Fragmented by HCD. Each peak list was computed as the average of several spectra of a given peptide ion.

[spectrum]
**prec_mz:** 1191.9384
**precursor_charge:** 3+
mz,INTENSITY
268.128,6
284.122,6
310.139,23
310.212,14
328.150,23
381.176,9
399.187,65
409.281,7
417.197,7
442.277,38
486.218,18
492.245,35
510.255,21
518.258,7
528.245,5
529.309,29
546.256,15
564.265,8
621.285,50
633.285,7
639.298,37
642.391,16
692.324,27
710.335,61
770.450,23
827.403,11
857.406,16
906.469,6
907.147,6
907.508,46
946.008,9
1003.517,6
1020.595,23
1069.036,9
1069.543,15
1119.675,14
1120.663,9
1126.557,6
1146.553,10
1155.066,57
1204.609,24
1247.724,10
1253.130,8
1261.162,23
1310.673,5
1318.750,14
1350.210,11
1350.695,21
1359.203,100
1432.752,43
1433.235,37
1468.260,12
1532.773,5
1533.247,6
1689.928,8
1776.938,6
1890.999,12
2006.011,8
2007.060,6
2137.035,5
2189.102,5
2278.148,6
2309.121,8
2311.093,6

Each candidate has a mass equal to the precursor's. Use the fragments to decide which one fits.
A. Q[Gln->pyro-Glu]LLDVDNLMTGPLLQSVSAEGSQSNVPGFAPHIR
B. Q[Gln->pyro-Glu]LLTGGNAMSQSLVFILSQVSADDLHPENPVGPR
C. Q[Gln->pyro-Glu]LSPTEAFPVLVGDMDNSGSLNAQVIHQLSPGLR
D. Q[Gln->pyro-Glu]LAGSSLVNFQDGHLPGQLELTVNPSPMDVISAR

(C)
The counts of b and y ions that match are 1 for A, 1 for B, 28 for C and 1 for D.

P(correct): 0.99
Labelled peaks: internal-PTE-H2O at 310.14, internal-PVL at 310.21, internal-PTE at 328.15, internal-PTEA at 399.19, internal-PVLV at 409.28, y4 at 442.28, b5-H2O at 492.25, b5 at 510.26, y5 at 529.31, internal-PTEAF at 546.26, b6-H2O at 621.29, b6 at 639.30, y6 at 642.39, b7-H2O at 692.32, b7 at 710.34, y7 at 770.45, b8 at 857.41, y8 at 907.51, y18 2+ at 946.01, y19 2+ at 1003.52, y9 at 1020.60, y20 2+ at 1069.04, y20 2+ M+1 at 1069.54, y10 at 1119.68, y10 M+1 at 1120.66, y21 2+ at 1126.56, y22-NH3 2+ at 1146.55, y22 2+ at 1155.07, y23 2+ at 1204.61, y11 at 1247.72, y24 2+ at 1261.16, y25 2+ at 1310.67, y12 at 1318.75, y26-H2O 2+ at 1350.21, y26-NH3 2+ at 1350.70, y26 2+ at 1359.20, y28 2+ at 1468.26, y29 2+ at 1532.77, y16 at 1689.93, y18 at 1891.00, y19 at 2006.01, y22 at 2309.12